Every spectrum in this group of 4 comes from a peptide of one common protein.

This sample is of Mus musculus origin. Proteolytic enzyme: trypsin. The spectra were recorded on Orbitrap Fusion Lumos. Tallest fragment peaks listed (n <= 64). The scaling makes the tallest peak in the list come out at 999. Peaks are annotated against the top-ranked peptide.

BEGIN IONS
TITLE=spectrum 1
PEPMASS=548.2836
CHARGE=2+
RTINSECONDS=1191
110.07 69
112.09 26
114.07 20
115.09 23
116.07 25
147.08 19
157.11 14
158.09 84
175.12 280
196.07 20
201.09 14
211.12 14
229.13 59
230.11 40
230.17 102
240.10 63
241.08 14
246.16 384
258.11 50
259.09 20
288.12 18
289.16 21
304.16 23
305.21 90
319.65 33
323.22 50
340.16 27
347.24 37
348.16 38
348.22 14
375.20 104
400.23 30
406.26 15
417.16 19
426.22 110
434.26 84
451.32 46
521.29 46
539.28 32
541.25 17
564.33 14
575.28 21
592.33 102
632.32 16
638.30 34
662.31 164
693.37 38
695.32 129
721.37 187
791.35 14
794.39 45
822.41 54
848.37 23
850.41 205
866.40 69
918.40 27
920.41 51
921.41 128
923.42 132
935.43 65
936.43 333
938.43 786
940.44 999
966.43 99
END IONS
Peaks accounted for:
* 112.09 = immonium R-NH3
* 157.11 = y1-H2O
* 158.09 = y1-NH3
* 175.12 = y1
* 229.13 = y2-NH3
* 246.16 = y2
* 288.12 = internal-SAE
* 305.21 = cleaved tag
* 375.20 = y3
* 406.26 = a1
* 417.16 = internal-SAEE
* 434.26 = b1
* 521.29 = b2
* 539.28 = prec-H2O^2
* 564.33 = a3
* 575.28 = y5
* 592.33 = b3
* 662.31 = y6
* 693.37 = a4
* 721.37 = b4
* 822.41 = a5
* 850.41 = b5
Ranked matches:
- [+304.2071]-ESAEEAR, probability 0.99

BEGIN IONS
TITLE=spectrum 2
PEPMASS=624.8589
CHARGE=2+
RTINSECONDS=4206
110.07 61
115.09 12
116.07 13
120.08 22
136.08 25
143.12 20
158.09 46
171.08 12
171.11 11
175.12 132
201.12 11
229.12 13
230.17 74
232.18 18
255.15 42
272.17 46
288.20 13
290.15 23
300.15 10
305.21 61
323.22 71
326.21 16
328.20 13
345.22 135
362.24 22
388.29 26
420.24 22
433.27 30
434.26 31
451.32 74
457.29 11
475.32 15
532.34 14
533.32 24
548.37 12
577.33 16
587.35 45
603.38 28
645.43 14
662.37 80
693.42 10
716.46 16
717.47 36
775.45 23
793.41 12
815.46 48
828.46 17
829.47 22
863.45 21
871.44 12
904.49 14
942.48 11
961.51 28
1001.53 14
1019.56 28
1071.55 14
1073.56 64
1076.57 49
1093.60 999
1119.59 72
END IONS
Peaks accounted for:
* 158.09 = y1-NH3
* 175.12 = y1
* 288.20 = y2
* 300.15 = internal-LEG
* 305.21 = cleaved tag
* 328.20 = y3-NH3
* 345.22 = y3
* 434.26 = b1
* 533.32 = b2
* 587.35 = y5
* 662.37 = b3
* 775.45 = b4
* 815.46 = y7
* 904.49 = b5
* 961.51 = b6
Ranked matches:
- [+304.2071]-EVELEGIR, probability 0.99

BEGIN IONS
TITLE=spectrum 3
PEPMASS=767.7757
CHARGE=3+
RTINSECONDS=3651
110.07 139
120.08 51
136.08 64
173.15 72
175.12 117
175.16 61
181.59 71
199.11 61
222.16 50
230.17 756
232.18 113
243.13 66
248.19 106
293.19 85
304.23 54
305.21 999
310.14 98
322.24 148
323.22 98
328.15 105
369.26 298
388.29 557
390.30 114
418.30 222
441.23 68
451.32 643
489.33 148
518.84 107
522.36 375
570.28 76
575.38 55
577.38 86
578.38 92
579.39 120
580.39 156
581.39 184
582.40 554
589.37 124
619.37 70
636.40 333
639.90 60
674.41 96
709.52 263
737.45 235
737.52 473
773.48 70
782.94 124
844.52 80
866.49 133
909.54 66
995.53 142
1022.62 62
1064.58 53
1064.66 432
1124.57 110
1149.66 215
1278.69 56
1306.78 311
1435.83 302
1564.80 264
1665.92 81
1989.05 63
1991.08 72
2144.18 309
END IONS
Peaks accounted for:
* 199.11 = internal-PT
* 243.13 = internal-EL
* 305.21 = cleaved tag
* 310.14 = internal-PTE-H2O
* 328.15 = internal-PTE
* 369.26 = b1^2
* 441.23 = internal-PTEL
* 451.32 = y1
* 522.36 = y2
* 570.28 = internal-PTELE
* 589.37 = b5^2
* 619.37 = y3-NH3
* 636.40 = y3
* 709.52 = a1
* 737.45 = y4
* 737.52 = b1
* 782.94 = b8^2
* 866.49 = y5
* 995.53 = y6
* 1064.66 = b4
* 1124.57 = y7
* 1306.78 = b6
* 1435.83 = b7
* 1564.80 = y11
* 1665.92 = b9
Ranked matches:
- [+304.2071]-K[+304.2071]PTELEEETNAK[+304.2071], probability 0.99

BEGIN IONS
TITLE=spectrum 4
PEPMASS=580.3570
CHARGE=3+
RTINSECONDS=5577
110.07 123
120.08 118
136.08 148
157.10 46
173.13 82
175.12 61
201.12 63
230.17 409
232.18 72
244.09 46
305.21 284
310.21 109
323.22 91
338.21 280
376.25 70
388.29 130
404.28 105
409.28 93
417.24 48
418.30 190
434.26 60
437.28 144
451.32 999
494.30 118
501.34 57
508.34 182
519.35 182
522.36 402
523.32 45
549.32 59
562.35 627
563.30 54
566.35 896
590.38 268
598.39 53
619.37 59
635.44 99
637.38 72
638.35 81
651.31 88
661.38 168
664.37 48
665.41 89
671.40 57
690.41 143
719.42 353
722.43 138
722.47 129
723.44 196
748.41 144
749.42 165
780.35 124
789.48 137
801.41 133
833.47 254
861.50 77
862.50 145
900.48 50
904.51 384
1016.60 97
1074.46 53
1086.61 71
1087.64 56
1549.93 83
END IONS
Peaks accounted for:
* 173.13 = internal-LS-CO
* 201.12 = internal-LS
* 244.09 = internal-EN
* 305.21 = cleaved tag
* 409.28 = y5-H2O^2
* 418.30 = b1
* 451.32 = y1
* 501.34 = b2-H2O
* 519.35 = b2
* 522.36 = y2
* 590.38 = b3
* 635.44 = y3
* 661.38 = y10^2
* 719.42 = b4
* 722.47 = y4
* 833.47 = b5
* 904.51 = b6
* 1086.61 = b8-H2O
Ranked matches:
- [+304.2071]-LTAENALSLAK[+304.2071], probability 0.99

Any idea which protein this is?
Golgb1 protein (Golgb1, B2RWW2).